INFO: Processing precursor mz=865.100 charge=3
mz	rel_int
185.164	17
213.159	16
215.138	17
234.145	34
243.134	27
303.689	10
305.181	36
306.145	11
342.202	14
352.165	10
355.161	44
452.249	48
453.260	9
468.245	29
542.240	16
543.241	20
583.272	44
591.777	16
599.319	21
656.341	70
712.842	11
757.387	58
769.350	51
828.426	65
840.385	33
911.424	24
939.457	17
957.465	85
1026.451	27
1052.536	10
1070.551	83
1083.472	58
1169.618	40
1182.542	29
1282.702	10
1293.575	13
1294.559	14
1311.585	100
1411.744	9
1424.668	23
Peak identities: 234.145: y2, 305.181: y3, 452.249: y4, 599.319: y5, 656.341: y6, 757.387: y7, 828.426: y8, 957.465: y9, 1070.551: y10, 1169.618: y11, 1282.702: y12, 1411.744: y13, 355.161: b3, 468.245: b4, 583.272: b5, 769.350: b6, 840.385: b7, 911.424: b8, 1026.451: b9, 1083.472: b10, 1182.542: b11, 1311.585: b12, 1424.668: b13, 939.457: y9-H2O, 1052.536: y10-H2O, 1293.575: b12-H2O, 1294.559: b12-NH3, 185.164: internal IV-CO, 213.159: internal IV, 215.138: internal EI-CO, 243.134: internal EI, 306.145: internal TGF, 342.202: internal VEI, 352.165: internal GFF
Likeliest peptide: PEQIDWAADGVEIVLEATGFFASK (confident, 99%)
Explained intensity: 94%; Bonds covered: 20 of 23; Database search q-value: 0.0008; Source protein: Glyceraldehyde-3-phosphate dehydrogenase (gapC, Q8DVV3); Protein's organism: Streptococcus mutans; Order not shown by the fragments: P1-Q3, S23-K24

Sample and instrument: The biological material was derived from Streptococcus mutans serotype C. Conditions of this sample: material: cytoplasmic membrane; medium: Terleckyj defined medium; genotype: wild type. Cleaved with trypsin. For these measurements the instrument was Q Exactive HF.